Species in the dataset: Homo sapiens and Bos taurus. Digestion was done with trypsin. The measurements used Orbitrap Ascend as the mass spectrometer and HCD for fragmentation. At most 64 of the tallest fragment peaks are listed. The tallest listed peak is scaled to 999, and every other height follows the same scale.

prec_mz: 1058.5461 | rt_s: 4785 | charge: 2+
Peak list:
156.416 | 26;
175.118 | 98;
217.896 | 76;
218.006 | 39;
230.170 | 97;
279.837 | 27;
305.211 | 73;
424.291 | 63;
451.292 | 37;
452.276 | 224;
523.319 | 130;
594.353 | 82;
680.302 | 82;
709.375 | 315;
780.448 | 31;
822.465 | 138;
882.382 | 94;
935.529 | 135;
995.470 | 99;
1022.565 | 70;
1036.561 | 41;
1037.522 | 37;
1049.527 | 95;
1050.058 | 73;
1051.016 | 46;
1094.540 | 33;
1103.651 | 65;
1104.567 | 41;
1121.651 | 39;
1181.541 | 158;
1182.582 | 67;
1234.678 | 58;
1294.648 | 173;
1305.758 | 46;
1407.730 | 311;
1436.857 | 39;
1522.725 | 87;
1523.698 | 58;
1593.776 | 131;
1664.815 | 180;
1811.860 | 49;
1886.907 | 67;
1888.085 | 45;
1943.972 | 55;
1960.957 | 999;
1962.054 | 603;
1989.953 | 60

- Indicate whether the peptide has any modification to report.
  Yes, this peptide carries a TMTpro tag on the N-terminus.

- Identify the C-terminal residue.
  R, that is, arginine.

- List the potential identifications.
  [TMTpro]-FAADIISVLAMTMSGER - confident, 99%

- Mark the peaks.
  y1 at 175.118, cleaved tag at 305.211, a1 at 424.291, b1 at 452.276, b2 at 523.319, b3 at 594.353, y6 at 680.302, b4 at 709.375, b5 at 822.465, y8 at 882.382, y9 at 995.470, b7 at 1022.565, precursor-NH3^2 at 1050.058, y10 at 1094.540, b8-H2O at 1103.651, b8 at 1121.651, y12 at 1294.648, b10 at 1305.758, y13 at 1407.730, y15 at 1593.776, y16 at 1664.815

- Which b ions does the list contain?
  b1, b2, b3, b4, b5, b7, b8 and b10.

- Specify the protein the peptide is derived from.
  26S proteasome non-ATPase regulatory subunit 2 (PSMD2, Q13200, Homo sapiens), residues 121 to 137 (not unique: other genes encoding it, 1).

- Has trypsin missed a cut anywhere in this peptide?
  No.